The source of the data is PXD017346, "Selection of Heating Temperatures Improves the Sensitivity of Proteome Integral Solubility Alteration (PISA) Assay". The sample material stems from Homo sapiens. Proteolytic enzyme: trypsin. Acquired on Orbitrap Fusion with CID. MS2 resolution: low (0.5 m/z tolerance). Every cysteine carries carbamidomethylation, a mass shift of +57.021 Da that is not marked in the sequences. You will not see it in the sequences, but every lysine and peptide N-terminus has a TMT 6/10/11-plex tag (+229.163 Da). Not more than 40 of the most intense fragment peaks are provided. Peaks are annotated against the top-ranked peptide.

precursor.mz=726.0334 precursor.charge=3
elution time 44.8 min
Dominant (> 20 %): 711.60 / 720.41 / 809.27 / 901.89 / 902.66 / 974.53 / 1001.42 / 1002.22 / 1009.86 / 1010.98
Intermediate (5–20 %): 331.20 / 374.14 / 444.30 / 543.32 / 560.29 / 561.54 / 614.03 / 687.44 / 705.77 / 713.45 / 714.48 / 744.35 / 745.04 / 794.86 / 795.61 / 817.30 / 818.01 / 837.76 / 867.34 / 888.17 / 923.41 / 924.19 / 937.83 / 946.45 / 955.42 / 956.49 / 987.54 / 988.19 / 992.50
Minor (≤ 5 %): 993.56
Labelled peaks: b13^2+ (809.27), b8 (974.53), prec-H2O^3+ (720.41), b15^2+ (901.89), b17^2+ (1001.42), y5 (560.29), y16^2+ (867.34), y3 (374.14), b16^2+ (937.83), y17^2+ (923.41), b17-H2O^2+ (992.50), b2 (444.30), b3 (543.32), y15^2+ (817.30), b5-H2O (713.45), b8-H2O (956.49), b1 (331.20), y8-NH3 (955.42)
Peptide call: TLVSTVGSMVFNEGEAQR and a sodium ion in place of a proton (+21.982 Da), position not fixed by the fragments
Assignment confidence: 0.40